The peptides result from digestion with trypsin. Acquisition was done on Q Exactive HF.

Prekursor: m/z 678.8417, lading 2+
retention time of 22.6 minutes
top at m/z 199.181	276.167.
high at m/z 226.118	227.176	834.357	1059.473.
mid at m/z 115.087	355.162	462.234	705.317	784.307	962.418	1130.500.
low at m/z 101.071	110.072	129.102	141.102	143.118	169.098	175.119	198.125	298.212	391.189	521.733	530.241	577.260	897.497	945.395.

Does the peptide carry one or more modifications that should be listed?
No modifications to list.

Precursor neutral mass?
Take the m/z, subtract 1.00728, multiply what remains by 2, and you get 1355.669 Da.

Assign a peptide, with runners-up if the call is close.
LIAPQEGADADTR - very strong

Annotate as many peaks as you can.
  175.12 y1
  276.17 y2
  391.19 y3
  462.23 y4
  577.26 y5
  705.32 y7
  834.36 y8
  962.42 y9
  1059.47 y10
  530.24 y10++
  1130.50 y11
  227.18 b2
  298.21 b3
  945.40 y9-NH3
  521.73 y10-NH3++
  199.18 a2
  141.10 int. AP-CO
  169.10 int. AP
  198.13 int. PQ-CO
  226.12 int. PQ
  355.16 int. PQE
  101.07 immonium Q

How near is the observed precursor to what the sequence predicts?
The expected m/z is 678.8413, making the error +0.5 ppm.

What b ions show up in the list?
b2 and b3.

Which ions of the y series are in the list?
y1, y2, y3, y4, y5, y7, y8, y9, y10 and y11.

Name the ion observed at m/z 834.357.
m/z 834.357, ion y8, the last 8 residues (EGADADTR), charge 1+.